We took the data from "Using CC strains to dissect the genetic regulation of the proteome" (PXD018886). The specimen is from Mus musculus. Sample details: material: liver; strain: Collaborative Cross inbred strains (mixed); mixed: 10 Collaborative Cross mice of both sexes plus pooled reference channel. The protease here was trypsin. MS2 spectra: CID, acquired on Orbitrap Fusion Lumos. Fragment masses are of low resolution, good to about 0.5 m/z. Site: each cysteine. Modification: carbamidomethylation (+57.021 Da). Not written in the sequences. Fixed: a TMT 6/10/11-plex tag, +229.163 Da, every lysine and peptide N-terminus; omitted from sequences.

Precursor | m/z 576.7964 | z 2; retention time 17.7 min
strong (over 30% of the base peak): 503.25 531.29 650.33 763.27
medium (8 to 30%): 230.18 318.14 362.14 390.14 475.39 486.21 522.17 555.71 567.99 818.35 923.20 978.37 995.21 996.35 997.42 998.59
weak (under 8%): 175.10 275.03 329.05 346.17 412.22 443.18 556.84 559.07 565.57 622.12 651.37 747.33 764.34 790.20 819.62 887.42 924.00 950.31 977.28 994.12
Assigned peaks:
mz,ion
650.33,y(5) or b(3)
503.25,y(4) or b(2)
763.27,y(6)
818.35,b(5)
390.14,b(1)
567.99,parent-H2O 2+
978.37,b(6)
486.21,y(4)-NH3 or b(2)-NH3
475.39,a(2)
362.14,a(1)
318.14,y(2)-NH3
622.12,a(3)
764.34,y(6) isotope
175.10,y(1)
747.33,b(4)
Proposed peptides:
1) CLFPACR [almost certain, 99%]
Chemical formula: C47[13C]4H82N13[15N]O12S2
Mass error: -0.0 ppm
Share of listed intensity explained: 58%
Cleavages seen: 4 of 6
Source protein: Carbonic anhydrase 3 (Ca3, P16015)
Organism: Mus musculus
Measured neutral mass: 1151.578 Da
Residues whose order the peaks leave open: L2-P4